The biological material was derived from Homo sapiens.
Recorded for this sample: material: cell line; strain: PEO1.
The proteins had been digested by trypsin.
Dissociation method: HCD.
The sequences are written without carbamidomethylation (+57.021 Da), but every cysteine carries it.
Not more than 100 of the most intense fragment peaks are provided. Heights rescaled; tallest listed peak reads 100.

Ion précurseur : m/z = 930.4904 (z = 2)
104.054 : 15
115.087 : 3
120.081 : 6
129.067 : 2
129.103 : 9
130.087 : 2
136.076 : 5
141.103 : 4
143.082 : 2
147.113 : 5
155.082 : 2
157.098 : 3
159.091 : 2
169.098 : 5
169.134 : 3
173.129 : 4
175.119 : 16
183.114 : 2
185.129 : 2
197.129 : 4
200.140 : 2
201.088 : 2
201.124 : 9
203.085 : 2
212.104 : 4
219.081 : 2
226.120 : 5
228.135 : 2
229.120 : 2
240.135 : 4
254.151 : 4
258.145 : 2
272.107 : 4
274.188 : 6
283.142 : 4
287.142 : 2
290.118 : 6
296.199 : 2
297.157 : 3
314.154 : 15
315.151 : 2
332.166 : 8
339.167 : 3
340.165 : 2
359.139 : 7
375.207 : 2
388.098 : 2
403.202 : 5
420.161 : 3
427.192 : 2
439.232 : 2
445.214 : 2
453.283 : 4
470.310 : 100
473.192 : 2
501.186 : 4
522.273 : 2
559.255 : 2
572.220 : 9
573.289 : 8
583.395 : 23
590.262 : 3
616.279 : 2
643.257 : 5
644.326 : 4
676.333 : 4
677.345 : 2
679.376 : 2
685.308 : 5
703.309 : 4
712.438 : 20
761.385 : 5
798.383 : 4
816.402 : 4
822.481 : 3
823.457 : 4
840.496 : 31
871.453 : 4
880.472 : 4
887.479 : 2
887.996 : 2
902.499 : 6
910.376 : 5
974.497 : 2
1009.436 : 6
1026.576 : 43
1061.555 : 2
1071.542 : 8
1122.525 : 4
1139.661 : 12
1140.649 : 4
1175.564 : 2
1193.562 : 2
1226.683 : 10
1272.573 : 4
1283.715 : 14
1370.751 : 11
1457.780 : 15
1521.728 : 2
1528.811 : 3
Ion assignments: 175.119 is y1, 274.188 is y2, 470.310 is y4, 583.395 is y5, 712.438 is y6, 840.496 is y7, 1026.576 is y8, 1139.661 is y9, 1226.683 is y10, 1283.715 is y11, 1370.751 is y12, 1457.780 is y13, 1528.811 is y14, 201.124 is b2, 332.166 is b3, 403.202 is b4, 453.283 is y4-17, 822.481 is y7-18, 183.114 is b2-18, 314.154 is b3-18, 559.255 is b6-18, 616.279 is b7-18, 703.309 is b8-18, 816.402 is b9-18, 173.129 is a2, 375.207 is a4, 169.134 is internal-PV-28, 197.129 is internal-PV, 203.085 is internal-MA, 219.081 is internal-SM, 240.135 is internal-GSL-18, 258.145 is internal-GSL, 272.107 is internal-SMA-18, 290.118 is internal-SMA, 296.199 is internal-PVV, 104.054 is immonium M, 159.091 is immonium W
Proposed peptides:
- LSMASSGSLWQEIPVVR | 99%
Chemical formula: C82H134N22O25S | Calculated monoisotopic mass: 1858.9611 Da | Intensity explained: 65% | From protein: Rho guanine nucleotide exchange factor 5 (ARHGEF5, Q12774) | Residues: 1144-1160 | Species: Homo sapiens | Measured neutral mass: 1858.966 Da | Order not fixed by the main ion series: L1-S2, P14-V15